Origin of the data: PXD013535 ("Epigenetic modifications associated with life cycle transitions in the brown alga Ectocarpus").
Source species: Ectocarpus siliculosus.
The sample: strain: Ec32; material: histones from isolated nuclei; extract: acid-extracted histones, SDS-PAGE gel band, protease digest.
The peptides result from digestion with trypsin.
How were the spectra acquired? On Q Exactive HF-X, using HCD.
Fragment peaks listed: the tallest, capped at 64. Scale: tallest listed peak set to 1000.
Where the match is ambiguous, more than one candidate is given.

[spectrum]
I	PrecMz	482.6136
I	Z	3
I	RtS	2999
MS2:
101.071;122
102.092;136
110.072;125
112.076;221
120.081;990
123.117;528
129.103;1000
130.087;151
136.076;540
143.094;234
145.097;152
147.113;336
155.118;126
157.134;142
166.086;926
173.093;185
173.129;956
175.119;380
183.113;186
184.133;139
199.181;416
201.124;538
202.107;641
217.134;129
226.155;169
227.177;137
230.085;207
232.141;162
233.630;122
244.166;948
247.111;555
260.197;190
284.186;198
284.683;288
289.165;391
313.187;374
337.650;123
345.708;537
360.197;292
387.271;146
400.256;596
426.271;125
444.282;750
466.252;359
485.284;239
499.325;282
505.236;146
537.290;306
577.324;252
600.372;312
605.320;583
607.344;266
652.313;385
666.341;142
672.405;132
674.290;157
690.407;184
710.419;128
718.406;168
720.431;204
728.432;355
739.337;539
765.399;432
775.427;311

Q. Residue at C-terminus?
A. Lysine, symbol K.

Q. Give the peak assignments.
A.
y1: 147.113
y2: 244.166
y3: 400.256
y4: 499.325
y5: 600.372
y7: 728.432
b5: 605.320
b6: 718.406
b7: 775.427
y1-18: 129.103
y1-17: 130.087
y2-18: 226.155
y7-18: 710.419
a5: 577.324
a6: 690.407
F immonium: 120.081

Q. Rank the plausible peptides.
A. FGRPFLGATVK[+27.9949]PK
Estimated probability: 90%
Also possible: n/a

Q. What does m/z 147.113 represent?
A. m/z 147.113, ion y1, the last residue (K), charge 1+.

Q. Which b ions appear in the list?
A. b5, b6 and b7.

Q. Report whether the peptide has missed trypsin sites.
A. The peptide contains none.

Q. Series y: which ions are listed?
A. y1, y2, y3, y4, y5 and y7.